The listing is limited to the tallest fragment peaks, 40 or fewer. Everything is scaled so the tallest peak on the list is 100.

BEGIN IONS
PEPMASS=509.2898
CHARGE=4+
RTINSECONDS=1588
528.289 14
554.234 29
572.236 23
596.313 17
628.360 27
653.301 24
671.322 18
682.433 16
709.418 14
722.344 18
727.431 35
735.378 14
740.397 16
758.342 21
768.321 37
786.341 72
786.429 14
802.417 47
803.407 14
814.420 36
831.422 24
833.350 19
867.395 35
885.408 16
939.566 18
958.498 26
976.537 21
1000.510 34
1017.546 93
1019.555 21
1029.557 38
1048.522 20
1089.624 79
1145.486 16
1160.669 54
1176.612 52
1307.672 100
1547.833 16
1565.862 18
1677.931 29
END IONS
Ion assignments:
| m/z | ion |
|---|---|
| 1089.624 | y10 |
| 1160.669 | y11 |
| 1307.672 | y12 |
| 1677.931 | y16 |
| 628.360 | b6 |
| 727.431 | b7 |
| 1547.833 | y15-NH3 |
| 709.418 | b7-H2O |
| 596.313 | internal-PRPSTG |
First choice: LDKLTGVFAPRPSTGPHKL - highly likely, 90%
Theoretical neutral mass: 2033.1422 Da; Matched intensity: 30%; Cleavages seen: 5 of 18; Measured neutral mass: 2033.130 Da; Order not fixed by the main ion series: L1-K3, L4-G6, P10-L19

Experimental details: The sample derives from Homo sapiens. Conditions of this sample: material: pleural effusion cells; clinical group: epithelioid malignant pleural mesothelioma; extract: HLA class I peptides (W6/32 immunoprecipitation). Proteolytic digestion was not part of the sample preparation. These spectra were measured on Bruker Daltonics timsTOF series.